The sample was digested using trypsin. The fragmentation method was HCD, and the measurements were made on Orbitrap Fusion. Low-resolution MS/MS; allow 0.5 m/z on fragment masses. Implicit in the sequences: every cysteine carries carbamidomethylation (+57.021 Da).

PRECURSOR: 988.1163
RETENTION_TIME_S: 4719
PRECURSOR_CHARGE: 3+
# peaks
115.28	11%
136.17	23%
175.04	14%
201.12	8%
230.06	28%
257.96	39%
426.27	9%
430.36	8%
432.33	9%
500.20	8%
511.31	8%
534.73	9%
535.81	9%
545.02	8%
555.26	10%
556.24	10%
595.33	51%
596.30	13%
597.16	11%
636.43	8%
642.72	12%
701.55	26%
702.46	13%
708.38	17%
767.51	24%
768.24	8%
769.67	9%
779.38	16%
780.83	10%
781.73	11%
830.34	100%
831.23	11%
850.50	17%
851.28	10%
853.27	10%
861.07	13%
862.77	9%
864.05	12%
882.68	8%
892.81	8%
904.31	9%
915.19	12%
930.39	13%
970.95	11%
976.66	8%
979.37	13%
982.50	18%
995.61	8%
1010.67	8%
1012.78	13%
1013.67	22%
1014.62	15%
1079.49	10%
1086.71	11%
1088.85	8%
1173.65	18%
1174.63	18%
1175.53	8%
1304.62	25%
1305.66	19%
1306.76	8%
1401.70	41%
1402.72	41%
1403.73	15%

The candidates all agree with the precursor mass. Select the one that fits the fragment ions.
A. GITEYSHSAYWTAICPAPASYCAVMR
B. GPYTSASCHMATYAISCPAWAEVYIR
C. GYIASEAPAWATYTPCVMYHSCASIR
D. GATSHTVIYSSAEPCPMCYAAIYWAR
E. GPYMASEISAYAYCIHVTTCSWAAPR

The answer is D, GATSHTVIYSSAEPCPMCYAAIYWAR.

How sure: 99%
Identified fragments:
- y1, 175.04
- y3, 432.33
- y4, 595.33
- y5, 708.38
- y6, 779.38
- y7, 850.50
- y8, 1013.67
- y9, 1173.65
- b3, 230.06
- b6, 555.26
- b8, 767.51
- y8-H2O, 995.61
- b7-H2O, 636.43
- b10-H2O++, 500.20
- b14++ or y11++, 701.55
- b15++ or y12++, 781.73
- y13++ or b16++, 830.34
- y15++ or b9, 930.39
- y10 or b13, 1304.62
- y11 or b14, 1401.70
- prec-H2O+++, 982.50
- imm Y, 136.17
- y4 M+1, 596.30
- y8 M+1, 1014.62